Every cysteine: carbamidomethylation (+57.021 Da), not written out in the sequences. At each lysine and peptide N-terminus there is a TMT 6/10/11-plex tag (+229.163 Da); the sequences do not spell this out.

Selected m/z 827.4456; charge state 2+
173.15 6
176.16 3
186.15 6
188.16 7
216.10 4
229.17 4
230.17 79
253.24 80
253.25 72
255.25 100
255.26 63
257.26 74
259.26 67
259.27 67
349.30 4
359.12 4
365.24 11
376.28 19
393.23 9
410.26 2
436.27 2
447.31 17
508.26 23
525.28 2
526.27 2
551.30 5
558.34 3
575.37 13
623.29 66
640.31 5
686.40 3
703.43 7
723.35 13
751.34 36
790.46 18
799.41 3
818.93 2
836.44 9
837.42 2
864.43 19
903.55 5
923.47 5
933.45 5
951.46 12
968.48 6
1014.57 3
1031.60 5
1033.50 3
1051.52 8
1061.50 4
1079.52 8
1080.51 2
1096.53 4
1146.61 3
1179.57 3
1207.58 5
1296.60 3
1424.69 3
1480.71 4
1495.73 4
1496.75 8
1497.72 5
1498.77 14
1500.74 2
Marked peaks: {"230.17": "cleaved tag", "359.12": "int(DDQ)", "365.24": "a1", "376.28": "y1", "393.23": "b1", "447.31": "y2", "508.26": "b2", "558.34": "y3-NH3", "575.37": "y3", "623.29": "b3", "686.40": "y4-NH3", "703.43": "y4", "723.35": "a4", "751.34": "b4", "790.46": "y5", "818.93": "precursor-NH3(2+)", "836.44": "a5", "864.43": "b5", "903.55": "y6", "923.47": "a6", "933.45": "b6-H2O", "951.46": "b6", "1031.60": "y7", "1079.52": "b7", "1207.58": "b8"}
Potential peptides: {"YDDQLSQQAK": "firm"}
Monoisotopic mass: 1652.8775 Da | Error: -0.5 ppm | Bonds covered: 9 of 9 | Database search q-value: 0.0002 | Protein: ATPase family AAA domain-containing protein 3A/B (MGAL_10B032973, A0A8B6EWB3) | Residues: 136-145 | Organism: Mytilus galloprovincialis

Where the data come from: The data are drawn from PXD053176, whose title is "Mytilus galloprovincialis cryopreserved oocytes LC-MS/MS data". Biological source: Mytilus galloprovincialis. Recorded for this sample: material: oocytes; multiplexed conditions: seawater control, DMSO 1.5 M, ethylene glycol 1.5 M, each cryoprotectant with flash freezing or monitored slow freezing; fraction: 3. For digestion, trypsin was used. Spectra were acquired on LTQ Orbitrap Elite.